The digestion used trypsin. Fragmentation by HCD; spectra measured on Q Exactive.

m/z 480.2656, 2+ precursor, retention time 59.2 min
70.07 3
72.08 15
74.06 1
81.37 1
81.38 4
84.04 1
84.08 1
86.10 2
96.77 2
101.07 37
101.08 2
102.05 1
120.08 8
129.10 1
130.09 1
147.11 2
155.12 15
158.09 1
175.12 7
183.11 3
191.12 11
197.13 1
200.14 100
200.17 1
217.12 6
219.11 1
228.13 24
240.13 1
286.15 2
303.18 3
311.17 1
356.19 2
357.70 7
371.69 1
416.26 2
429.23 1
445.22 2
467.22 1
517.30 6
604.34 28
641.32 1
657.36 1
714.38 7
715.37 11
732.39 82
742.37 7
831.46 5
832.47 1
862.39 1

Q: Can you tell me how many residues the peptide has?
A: The peptide is 8 residues long.

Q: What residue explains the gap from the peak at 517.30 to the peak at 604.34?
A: Here the gap is 87.04, a match for serine (S) with its residue mass of 87.03.

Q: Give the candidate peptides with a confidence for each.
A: [Carbamidomethyl]-AVQSTLQR
Match confidence: 85%
Other contenders: something else 15%

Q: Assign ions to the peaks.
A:
| m/z | ion |
|---|---|
| 72.08 | Imm-V |
| 74.06 | Imm-T |
| 84.04 | Imm-Q-NH3 |
| 86.10 | Imm-L/I |
| 101.07 | a_1 |
| 158.09 | y_1-NH3 |
| 175.12 | y_1 |
| 200.14 | a_2 |
| 228.13 | b_2 |
| 286.15 | y_2-NH3 |
| 303.18 | y_2 |
| 356.19 | b_3 |
| 357.70 | y_6-H2O++ |
| 416.26 | y_3 |
| 517.30 | y_4 |
| 604.34 | y_5 |
| 714.38 | y_6-H2O |
| 715.37 | y_6-NH3 |
| 732.39 | y_6 |
| 831.46 | y_7 |

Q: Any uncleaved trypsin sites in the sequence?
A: Zero missed sites.

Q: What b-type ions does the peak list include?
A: b2 and b3.

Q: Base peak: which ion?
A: The m/z 200.14 peak is a_2, meaning the first 2 residues (AV), charge 1+, minus CO.